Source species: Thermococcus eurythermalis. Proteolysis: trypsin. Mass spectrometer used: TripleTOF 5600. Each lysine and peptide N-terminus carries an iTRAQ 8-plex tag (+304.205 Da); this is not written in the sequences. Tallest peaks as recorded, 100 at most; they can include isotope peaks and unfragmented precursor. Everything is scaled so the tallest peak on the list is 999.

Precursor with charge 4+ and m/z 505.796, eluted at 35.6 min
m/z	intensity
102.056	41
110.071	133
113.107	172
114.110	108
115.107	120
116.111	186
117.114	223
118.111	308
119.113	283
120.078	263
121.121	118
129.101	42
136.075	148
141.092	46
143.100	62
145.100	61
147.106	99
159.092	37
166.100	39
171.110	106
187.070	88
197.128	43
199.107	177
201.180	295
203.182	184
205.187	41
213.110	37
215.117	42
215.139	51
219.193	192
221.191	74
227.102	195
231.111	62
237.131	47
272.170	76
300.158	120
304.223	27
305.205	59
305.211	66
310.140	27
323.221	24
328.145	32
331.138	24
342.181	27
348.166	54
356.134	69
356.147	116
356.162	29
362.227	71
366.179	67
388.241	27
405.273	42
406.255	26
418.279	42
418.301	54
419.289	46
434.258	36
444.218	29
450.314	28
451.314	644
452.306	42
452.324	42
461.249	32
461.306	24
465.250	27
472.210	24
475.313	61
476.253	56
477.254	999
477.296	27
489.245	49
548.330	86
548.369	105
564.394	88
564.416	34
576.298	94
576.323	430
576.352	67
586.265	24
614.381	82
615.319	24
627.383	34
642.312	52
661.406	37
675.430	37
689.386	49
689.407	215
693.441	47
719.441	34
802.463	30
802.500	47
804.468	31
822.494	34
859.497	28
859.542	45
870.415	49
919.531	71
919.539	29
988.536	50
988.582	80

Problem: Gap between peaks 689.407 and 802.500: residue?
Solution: The residue mass of leucine or isoleucine (L/I) is 113.084, which matches the gap of 113.093.

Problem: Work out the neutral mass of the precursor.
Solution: It is 2019.155 Da, since (m/z − 1.00728) × 4 gives that value.

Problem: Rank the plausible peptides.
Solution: GDVILGELPEEIK (prob. 99%)

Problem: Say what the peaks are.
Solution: reporter 113.107, reporter 114.110, reporter 115.107, reporter 116.111, reporter 117.114, reporter 118.111, reporter 119.113, reporter 121.121, intact tag 305.211, b1 362.227, y1 451.314, b2 477.254, a3 548.330, y2 564.394, b3 576.323, y3-H2O 675.430, b4 689.407, y3 693.441, b5 802.500, y4-H2O 804.468, y4 822.494, b6 859.497, y5 919.539, b7 988.536

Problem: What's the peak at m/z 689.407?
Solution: m/z 689.407: b4, the first 4 residues (GDVI), charge 1+.

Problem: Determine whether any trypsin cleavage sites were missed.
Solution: Zero missed sites.

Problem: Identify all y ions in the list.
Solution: y1, y2, y3, y4 and y5.

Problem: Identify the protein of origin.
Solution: Indolepyruvate oxidoreductase subunit IorA (TEU_00505, A0A097QR43), residues 184 to 196.